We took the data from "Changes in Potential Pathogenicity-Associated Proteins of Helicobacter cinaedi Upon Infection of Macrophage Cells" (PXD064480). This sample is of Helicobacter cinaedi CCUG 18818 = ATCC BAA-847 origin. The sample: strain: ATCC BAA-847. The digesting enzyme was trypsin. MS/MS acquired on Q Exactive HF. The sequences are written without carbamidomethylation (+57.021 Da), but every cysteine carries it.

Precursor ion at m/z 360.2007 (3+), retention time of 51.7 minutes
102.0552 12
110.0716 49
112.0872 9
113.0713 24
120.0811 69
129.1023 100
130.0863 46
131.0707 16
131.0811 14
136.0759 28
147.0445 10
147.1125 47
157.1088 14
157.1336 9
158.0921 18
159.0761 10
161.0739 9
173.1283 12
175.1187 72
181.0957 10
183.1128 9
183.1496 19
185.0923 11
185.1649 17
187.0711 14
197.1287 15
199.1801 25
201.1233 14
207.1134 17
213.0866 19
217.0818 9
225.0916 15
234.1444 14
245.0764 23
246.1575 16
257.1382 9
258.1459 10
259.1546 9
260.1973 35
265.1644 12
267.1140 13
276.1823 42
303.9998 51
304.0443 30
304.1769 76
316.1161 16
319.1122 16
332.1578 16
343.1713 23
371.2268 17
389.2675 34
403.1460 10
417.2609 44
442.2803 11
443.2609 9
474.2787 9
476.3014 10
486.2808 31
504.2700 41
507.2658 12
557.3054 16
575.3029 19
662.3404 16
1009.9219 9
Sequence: RFLSADEIK
Confidence: very high, 99%
Elemental formula: C48H79N13O15; Calculated mass: 1077.5819 Da; Mass error: -1.5 ppm; Matched intensity: 45%; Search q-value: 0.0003; Organism: Helicobacter cinaedi; Order not fixed by the main ion series: R1-F2, D6-E7
Interpreted peaks: 102.0552 [imm E], 112.0872 [imm R-NH3], 120.0811 [imm F], 129.1023 [y1-H2O+], 130.0863 [y1-NH3+], 147.1125 [y1+], 260.1973 [y2+], 276.1823 [a2+], 304.1769 [b2+], 316.1161 [ADE internal], 371.2268 [y3-H2O+], 389.2675 [a3+], 403.1460 [SADE internal], 417.2609 [b3+], 486.2808 [b4-H2O+], 504.2700 [y4+], 575.3029 [y5+], 662.3404 [y6+]